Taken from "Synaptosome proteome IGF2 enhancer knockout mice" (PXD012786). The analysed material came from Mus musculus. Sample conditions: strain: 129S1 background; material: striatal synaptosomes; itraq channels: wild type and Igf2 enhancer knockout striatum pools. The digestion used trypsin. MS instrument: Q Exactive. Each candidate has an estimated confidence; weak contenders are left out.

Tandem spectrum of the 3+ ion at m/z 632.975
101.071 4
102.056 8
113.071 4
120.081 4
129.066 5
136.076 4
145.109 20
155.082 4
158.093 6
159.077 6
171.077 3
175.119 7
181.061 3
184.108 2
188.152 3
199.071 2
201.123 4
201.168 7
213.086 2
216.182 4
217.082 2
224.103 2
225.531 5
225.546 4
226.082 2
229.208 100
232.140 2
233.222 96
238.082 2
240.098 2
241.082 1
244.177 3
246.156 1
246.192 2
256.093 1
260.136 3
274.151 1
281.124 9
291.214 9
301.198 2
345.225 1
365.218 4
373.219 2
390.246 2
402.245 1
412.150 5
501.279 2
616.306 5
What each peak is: tag ion 145.109, y1 291.214, imm E 102.056, b4 616.306, a1 216.182, imm Q 101.071, b1 244.177, b3 501.279, b2 373.219, a2 345.225, y2-H2O 402.245
First choice: [iTRAQ4plex]-VEQDLAM[Oxidation]GTDAEGEK[iTRAQ4plex]
Probability correct: 90%
Other contenders: nothing close
Elemental formula: C72[13C]6H129N19[15N]2O31S
Theoretical neutral mass: 1895.9026 Da
Explained intensity: 16%
Backbone bonds with an ion: 5 of 14
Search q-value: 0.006
Protein match: Syntaxin-binding protein 1 (Stxbp1, O08599)
Protein positions: 368-382
Residues the ladder does not order: L5-E14